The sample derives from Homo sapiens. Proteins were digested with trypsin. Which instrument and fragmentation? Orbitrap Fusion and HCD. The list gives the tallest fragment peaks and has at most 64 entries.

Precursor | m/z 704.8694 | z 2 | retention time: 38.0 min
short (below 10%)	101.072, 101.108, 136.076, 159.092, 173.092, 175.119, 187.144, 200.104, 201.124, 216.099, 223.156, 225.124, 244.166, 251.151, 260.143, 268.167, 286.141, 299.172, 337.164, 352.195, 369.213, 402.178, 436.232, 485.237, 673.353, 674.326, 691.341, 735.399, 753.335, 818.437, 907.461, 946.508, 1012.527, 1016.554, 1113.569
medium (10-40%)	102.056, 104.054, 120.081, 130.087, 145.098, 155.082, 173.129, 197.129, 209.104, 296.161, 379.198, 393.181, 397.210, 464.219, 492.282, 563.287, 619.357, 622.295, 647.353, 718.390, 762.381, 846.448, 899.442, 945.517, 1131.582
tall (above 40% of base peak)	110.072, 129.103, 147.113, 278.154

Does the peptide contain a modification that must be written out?
Yes, specifically cyclisation to pyroglutamate on the N-terminus.

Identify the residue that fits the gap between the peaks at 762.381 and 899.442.
With a residue mass of 137.059, histidine (H) matches the gap of 137.061.

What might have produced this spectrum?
{"[Gln->pyro-Glu]-QIATLHAQVADMK": "firm, 99%"}

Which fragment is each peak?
{"147.113": "y1", "278.154": "y2", "393.181": "y3", "464.219": "y4", "563.287": "y5", "691.341": "y6", "762.381": "y7", "899.442": "y8", "1012.527": "y9", "1113.569": "y10", "225.124": "b2", "296.161": "b3", "397.210": "b4", "647.353": "b6", "718.390": "b7", "846.448": "b8", "945.517": "b9", "1016.554": "b10", "1131.582": "b11", "129.103": "y1-H2O", "130.087": "y1-NH3", "260.143": "y2-H2O", "674.326": "y6-NH3", "379.198": "b4-H2O", "492.282": "b5-H2O", "197.129": "a2", "268.167": "a3", "369.213": "a4", "619.357": "a6", "145.098": "int AT-CO", "155.082": "int AT-H2O", "173.092": "int AT", "200.104": "int AQ", "209.104": "int HA", "223.156": "int LH-CO", "251.151": "int LH", "286.141": "int VAD", "299.172": "int AQV", "337.164": "int HAQ", "436.232": "int HAQV", "101.072": "imm Q", "101.108": "imm K", "104.054": "imm M", "110.072": "imm H"}

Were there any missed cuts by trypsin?
Missed cleavages: none.

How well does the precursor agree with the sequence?
+4.4 ppm, based on a calculated m/z of 704.8663.